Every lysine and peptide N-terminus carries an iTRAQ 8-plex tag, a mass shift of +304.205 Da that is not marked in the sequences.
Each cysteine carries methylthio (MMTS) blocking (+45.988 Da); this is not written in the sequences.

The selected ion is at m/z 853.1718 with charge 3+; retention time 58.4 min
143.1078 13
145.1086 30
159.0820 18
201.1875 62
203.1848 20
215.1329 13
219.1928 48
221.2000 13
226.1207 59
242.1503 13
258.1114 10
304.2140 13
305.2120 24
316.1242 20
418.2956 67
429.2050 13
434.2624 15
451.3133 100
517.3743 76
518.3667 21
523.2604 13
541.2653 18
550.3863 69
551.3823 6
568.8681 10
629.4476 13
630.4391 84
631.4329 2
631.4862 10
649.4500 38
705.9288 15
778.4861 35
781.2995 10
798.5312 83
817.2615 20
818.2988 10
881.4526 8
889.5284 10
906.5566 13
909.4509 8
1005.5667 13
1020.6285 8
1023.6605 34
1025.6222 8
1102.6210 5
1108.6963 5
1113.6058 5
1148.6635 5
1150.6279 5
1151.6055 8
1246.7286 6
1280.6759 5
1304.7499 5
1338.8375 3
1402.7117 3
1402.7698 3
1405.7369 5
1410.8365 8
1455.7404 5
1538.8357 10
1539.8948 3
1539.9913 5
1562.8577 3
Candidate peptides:
- LVLPAPQISDAELQEVVK (prob. 99%)
Modified residues: only the fixed ones
Chemical formula: C102[13C]14H197N27[15N]2O34
Mass error: -2.0 ppm
Matched intensity: 52%
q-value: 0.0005
Observed mass: 2556.494 Da
Matched peaks: 451.3133 -> y1; 550.3863 -> y2; 649.4500 -> y3; 778.4861 -> y4; 906.5566 -> y5; 1148.6635 -> y7; 418.2956 -> b1; 517.3743 -> b2; 630.4391 -> b3; 798.5312 -> b5; 1023.6605 -> b7; 1538.8357 -> b12; 889.5284 -> y5-NH3; 242.1503 -> int. QI; 305.2120 -> whole tag

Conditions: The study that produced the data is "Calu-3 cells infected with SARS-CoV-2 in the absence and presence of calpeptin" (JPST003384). The material is from Homo sapiens. The sample: strain: Calu-3; material: cells. enzyme=trypsin. The instrument was TripleTOF 5600.